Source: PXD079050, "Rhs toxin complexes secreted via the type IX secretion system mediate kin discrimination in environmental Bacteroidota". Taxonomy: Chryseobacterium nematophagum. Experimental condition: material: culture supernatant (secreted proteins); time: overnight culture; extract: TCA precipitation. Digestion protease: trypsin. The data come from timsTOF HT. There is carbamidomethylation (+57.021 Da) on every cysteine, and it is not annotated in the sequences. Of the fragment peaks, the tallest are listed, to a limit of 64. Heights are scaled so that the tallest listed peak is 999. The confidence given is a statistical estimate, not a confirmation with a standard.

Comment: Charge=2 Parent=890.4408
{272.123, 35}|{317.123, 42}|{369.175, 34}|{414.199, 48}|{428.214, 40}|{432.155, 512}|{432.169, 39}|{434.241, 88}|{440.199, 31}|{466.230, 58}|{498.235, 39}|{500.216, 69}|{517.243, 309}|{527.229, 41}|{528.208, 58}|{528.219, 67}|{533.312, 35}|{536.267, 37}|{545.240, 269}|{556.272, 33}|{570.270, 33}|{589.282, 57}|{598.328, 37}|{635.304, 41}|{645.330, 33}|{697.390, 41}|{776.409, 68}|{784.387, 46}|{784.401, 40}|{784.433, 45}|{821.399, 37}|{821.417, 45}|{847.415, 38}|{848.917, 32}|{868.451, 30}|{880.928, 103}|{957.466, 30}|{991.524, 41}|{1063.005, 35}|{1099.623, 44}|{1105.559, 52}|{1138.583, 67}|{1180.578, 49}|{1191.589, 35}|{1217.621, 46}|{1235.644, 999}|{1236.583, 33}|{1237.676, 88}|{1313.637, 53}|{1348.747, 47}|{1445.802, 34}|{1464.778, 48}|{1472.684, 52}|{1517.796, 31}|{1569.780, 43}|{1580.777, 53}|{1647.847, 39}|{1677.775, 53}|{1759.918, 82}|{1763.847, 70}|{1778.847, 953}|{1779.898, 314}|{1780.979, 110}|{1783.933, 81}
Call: MANDIPFGLSNSVWTK
How sure: 99%
Mods: none
Formula: C80H122N20O24S
Matched intensity: 41%
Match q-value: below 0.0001
Order not fixed by the main ion series: M1-D4, G8-L9, S10-S12, W14-K16
Peaks accounted for:
internal ANDI 414.199
b4 432.155
y3 434.241
a5 517.243
b5-H2O 527.229
b5-NH3 528.208
y4 533.312
b5 545.240
y7 821.417
y9 991.524
y10 1138.583
y11-H2O 1217.621
y11 1235.644